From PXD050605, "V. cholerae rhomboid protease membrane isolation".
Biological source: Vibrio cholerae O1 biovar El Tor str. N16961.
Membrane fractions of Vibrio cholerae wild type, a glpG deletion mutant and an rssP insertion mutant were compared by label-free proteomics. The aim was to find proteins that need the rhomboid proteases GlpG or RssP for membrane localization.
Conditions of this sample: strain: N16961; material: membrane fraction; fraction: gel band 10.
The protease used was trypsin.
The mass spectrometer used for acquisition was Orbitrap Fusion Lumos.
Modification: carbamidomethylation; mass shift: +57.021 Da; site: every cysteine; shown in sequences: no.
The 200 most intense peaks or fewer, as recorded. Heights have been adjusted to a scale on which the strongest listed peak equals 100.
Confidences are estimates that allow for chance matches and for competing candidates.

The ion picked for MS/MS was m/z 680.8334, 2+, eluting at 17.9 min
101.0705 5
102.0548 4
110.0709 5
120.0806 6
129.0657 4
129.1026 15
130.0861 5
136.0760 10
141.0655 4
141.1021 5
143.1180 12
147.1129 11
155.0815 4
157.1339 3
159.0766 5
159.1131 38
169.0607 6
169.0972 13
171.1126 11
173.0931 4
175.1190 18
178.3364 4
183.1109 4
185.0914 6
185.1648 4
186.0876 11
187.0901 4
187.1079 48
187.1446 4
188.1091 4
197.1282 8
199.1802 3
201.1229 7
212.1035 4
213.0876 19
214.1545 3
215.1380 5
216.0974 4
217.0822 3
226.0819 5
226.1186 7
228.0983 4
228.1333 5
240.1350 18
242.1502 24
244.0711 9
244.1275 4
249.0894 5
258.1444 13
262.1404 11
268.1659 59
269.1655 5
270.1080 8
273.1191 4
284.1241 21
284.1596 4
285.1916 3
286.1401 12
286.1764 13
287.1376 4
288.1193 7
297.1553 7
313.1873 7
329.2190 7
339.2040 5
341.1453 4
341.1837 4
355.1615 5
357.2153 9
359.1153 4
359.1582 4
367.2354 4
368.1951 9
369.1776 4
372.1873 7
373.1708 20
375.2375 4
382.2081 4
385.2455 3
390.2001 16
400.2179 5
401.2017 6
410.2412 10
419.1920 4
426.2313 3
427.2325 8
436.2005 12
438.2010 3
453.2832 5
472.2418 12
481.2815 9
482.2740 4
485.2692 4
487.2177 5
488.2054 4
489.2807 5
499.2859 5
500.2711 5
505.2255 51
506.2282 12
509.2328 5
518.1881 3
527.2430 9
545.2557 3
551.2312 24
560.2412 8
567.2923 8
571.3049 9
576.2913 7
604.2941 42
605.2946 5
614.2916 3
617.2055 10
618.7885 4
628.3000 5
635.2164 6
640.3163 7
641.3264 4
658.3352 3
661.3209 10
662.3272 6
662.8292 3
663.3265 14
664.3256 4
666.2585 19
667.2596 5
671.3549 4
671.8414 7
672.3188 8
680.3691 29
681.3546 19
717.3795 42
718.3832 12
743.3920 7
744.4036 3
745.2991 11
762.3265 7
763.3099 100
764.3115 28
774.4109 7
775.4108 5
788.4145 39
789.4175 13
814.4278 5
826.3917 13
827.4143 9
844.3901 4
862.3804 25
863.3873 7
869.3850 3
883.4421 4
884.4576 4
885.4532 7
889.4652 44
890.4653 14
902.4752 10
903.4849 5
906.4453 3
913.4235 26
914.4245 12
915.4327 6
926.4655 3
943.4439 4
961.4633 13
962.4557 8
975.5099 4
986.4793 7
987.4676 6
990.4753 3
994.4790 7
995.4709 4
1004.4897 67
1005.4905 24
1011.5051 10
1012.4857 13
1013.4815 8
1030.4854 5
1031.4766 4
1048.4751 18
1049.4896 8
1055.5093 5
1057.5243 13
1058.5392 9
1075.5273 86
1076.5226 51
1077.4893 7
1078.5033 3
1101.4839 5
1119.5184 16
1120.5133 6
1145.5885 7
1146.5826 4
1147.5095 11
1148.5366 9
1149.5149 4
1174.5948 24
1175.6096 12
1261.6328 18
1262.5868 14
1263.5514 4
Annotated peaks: y1 at 147.11, y2 at 262.14, y4 at 436.20, y5 at 551.23, y6 at 666.26, y7 at 763.31, y8 at 862.38, y10 at 1048.48, y11 at 1119.52, b2 at 129.07, b3 at 242.15, b4 at 313.19, b5 at 400.22, b6 at 499.29, y1-H2O at 129.10, y1-NH3 at 130.09, y2-H2O at 244.13, y7-H2O at 745.30, y9-H2O at 943.44, b5-H2O at 382.21, b6-H2O at 481.28, b11-H2O at 994.48, a2 at 101.07, a3 at 214.15, a4 at 285.19, prec-NH3²⁺ at 672.32, int(ASV-H2O) at 240.14, int(ASV) at 258.14, int(SVV-H2O) at 268.17, int(SVV) at 286.18, int(ASVV) at 357.22, int(PN[+0.9840]DSSD) at 617.21, y6 M+1 at 667.26, y7 M+1 at 764.31, y8 M+1 at 863.39, y11 M+1 at 1120.51
Assignment: AGIASVVPN[+0.9840]DSSDK
Confidence in the match: 0.99
Next best: none in contention
Formula: C56H93N15O24
Precursor mass error: +0.3 ppm
Cleavages seen: 11 of 13
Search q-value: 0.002
From protein: Outer membrane protein W (ompW, P17266)
Protein positions: 31-44
Organism: Vibrio cholerae